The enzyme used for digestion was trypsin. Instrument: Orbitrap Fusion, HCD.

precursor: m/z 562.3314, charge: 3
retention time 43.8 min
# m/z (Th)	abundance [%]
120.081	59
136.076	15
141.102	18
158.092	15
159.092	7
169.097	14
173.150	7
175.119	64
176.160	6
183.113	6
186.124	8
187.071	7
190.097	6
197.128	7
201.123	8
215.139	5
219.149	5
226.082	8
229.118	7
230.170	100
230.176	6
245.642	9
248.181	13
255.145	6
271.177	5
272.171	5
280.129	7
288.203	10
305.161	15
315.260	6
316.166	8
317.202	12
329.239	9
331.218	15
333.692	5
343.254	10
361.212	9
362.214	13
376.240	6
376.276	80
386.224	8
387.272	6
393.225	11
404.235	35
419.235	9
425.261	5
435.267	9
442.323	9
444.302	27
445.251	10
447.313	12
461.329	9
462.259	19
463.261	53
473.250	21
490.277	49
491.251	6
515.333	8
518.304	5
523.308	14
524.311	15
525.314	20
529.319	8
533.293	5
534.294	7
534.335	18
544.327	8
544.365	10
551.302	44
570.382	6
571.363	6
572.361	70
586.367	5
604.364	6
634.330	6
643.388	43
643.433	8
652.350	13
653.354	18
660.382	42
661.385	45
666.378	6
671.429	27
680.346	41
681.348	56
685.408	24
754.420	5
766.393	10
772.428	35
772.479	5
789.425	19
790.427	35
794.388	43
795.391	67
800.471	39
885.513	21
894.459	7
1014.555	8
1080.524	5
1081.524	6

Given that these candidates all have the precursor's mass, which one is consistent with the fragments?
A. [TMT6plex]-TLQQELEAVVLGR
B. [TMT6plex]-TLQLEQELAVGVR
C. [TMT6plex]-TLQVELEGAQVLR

C
b and y ions matched: 4 for A, 4 for B and 14 for C.

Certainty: firm, 99%
Assignments: 175.119: y1 | 288.203: y2 | 387.272: y3 | 515.333: y4 | 586.367: y5 | 643.388: y6 | 772.428: y7 | 885.513: y8 | 1014.555: y9 | 331.218: b1 | 444.302: b2 | 572.361: b3 | 671.429: b4 | 800.471: b5 | 158.092: y1-NH3 | 271.177: y2-NH3 | 754.420: y7-H2O | 544.365: a3 | 643.433: a4 | 772.479: a5 | 230.170: cleaved tag